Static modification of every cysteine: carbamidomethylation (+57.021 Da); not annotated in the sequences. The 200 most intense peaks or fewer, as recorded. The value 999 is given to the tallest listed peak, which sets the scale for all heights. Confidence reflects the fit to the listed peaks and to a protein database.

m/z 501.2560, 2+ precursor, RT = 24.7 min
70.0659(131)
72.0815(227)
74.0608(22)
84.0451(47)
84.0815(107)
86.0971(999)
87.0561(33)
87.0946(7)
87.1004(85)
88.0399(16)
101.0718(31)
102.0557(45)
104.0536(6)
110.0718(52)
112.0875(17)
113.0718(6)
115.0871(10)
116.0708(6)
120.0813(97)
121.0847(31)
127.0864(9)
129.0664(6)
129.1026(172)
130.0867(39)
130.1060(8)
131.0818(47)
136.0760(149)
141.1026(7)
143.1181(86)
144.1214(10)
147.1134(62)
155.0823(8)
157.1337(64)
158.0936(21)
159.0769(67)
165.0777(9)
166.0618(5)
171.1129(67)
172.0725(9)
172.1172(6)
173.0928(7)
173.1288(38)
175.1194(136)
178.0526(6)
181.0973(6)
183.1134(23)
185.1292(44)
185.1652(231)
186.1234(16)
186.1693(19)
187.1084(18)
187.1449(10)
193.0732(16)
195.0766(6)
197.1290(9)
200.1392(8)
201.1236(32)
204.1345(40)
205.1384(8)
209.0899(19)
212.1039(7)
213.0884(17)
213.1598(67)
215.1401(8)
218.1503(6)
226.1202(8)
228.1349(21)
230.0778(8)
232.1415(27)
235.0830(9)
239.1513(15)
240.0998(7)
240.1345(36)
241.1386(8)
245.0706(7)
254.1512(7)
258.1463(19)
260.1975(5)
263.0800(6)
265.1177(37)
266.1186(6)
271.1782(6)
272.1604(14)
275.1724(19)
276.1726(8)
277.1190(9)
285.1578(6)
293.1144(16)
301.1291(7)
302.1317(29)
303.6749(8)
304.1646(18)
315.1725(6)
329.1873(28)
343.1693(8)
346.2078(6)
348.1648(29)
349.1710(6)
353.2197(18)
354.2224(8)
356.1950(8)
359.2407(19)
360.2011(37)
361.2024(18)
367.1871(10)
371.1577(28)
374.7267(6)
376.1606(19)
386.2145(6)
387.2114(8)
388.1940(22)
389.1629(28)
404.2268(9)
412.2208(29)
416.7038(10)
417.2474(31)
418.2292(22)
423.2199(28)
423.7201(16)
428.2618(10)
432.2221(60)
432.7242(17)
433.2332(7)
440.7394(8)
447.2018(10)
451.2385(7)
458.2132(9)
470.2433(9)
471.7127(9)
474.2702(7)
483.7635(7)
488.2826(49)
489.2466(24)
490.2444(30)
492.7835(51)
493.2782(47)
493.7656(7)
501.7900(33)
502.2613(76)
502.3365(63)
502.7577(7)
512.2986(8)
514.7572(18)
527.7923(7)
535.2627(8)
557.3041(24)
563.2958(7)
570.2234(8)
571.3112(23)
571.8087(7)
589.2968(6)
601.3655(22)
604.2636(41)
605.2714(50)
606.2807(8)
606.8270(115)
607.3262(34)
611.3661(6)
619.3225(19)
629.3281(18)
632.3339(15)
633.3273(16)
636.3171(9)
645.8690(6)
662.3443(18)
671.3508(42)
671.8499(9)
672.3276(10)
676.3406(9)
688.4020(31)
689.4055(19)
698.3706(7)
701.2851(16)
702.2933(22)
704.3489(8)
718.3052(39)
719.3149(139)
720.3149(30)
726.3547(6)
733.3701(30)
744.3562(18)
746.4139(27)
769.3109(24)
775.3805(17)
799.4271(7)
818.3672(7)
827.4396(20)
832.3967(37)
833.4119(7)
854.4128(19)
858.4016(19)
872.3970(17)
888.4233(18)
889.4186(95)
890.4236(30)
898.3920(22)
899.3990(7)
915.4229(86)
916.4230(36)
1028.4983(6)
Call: LGLNDEQGR [0.99]
Mods: none
Molecular formula: C40H68N14O16
Protein match: Pyrroline-5-carboxylate reductase (proC, A0A105YLZ3)
Position in protein: 190-198
Peak labels:
* 175.1194 = y1
* 232.1415 = y2
* 360.2011 = y3
* 489.2466 = y4
* 604.2636 = y5
* 718.3052 = y6
* 888.4233 = y8
* 171.1129 = b2
* 158.0936 = y1-NH3
* 343.1693 = y3-NH3
* 701.2851 = y6-NH3
* 143.1181 = a2
* 285.1578 = internal GLN
* 84.0451 = imm. E-H2O
* 86.0971 = imm. L/I
* 87.0561 = imm. N
* 88.0399 = imm. D
* 101.0718 = imm. Q
* 102.0557 = imm. E
* 112.0875 = imm. R-NH3
* 87.1004 = imm. L/I iso1
* 144.1214 = a2 iso1
* 172.1172 = b2 iso1
* 361.2024 = y3 iso1

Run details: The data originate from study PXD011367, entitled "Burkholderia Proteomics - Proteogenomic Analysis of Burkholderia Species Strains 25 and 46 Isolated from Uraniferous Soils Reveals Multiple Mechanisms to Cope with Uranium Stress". Taxonomy: Burkholderia sp. H5.7(2011). Sample details: strain: SRS-46; genome: SAMN08567954; material: cells; treatment: uranyl nitrate; dose: 1000 µM uranium; time: 1 day; medium: 4 M medium with 0.04% yeast extract. Digestion: trypsin. Instrument for these spectra: Q Exactive.